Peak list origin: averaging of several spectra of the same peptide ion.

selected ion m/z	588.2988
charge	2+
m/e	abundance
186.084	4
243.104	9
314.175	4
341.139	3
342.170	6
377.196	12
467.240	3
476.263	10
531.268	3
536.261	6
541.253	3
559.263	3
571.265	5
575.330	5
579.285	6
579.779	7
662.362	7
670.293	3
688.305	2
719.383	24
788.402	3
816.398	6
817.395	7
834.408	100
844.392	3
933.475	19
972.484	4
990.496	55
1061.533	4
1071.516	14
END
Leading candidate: NAGVN[Deamidated]GSVVTEK
Confidence in the match: 99%
Modifications: deamidation on N5
Theoretical neutral mass: 1174.5830 Da
Explained intensity: 85%
Residues the ladder does not order: T10-K12
Fragment ions: y3 377.196, y4 476.263, y5 575.330, y6 662.362, y7 719.383, y8 834.408, y9 933.475, y9^2+ 467.240, y10 990.496, y11 1061.533, y11^2+ 531.268, b2 186.084, b3 243.104, b4 342.170, y8-H2O 816.398, y10-H2O 972.484, a4 314.175, prec-H2O^2+ 579.285, prec-NH3^2+ 579.779

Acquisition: The sample was sourced from Zea mays. Spectra were acquired by CID fragmentation.